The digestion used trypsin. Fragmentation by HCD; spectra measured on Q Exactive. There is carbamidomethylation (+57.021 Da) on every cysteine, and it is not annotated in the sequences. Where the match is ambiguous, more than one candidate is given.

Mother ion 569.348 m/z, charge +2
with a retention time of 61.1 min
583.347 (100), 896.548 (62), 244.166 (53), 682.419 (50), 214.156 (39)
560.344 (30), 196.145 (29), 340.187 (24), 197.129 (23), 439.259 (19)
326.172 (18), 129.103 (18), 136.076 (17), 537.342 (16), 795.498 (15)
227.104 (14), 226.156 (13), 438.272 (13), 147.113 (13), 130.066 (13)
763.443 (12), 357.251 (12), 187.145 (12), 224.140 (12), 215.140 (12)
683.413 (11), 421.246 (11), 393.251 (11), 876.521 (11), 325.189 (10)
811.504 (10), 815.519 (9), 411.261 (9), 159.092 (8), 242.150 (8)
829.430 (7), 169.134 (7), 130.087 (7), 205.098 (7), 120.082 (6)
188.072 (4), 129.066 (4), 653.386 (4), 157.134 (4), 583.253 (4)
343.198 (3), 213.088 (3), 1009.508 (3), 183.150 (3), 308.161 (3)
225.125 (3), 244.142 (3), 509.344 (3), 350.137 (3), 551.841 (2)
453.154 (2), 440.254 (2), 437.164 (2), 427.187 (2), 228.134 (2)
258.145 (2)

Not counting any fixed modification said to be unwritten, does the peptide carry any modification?
The answer is no.

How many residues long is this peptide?
The peptide has 10 residues.

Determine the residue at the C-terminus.
Lysine (K)

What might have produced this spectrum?
  QITIVPELPK | very strong, 99%

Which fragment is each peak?
583.35 -> y5 | 896.55 -> y8 | 244.17 -> y2 | 682.42 -> y6 | 214.16 -> a2 | 560.34 -> p-18(2+) | 340.19 -> internal PEL | 197.13 -> internal VP | 439.26 -> b4-17 | 326.17 -> b3-17 | 129.10 -> y1-18 | 537.34 -> b5-18 | 795.50 -> y7 | 227.10 -> internal PE | 226.16 -> y2-18 | 438.27 -> b4-18 | 147.11 -> y1 | 763.44 -> b7-18 | 357.25 -> y3 | 187.15 -> internal IT-28 | 224.14 -> b2-18 | 215.14 -> internal IT | 876.52 -> b8-18 | 325.19 -> b3-18 | 411.26 -> internal TIVP | 242.15 -> b2 | 169.13 -> internal VP-28 | 130.09 -> y1-17 | 343.20 -> b3 | 225.13 -> b2-17

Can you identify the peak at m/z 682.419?
m/z 682.419 is assigned as y6, that is, the last 6 residues (VPELPK), charge 1+.

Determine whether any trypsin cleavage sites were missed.
No, none.

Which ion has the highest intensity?
The ion observed at m/z 583.347 is y5. It represents the last 5 residues (PELPK), charge 1+.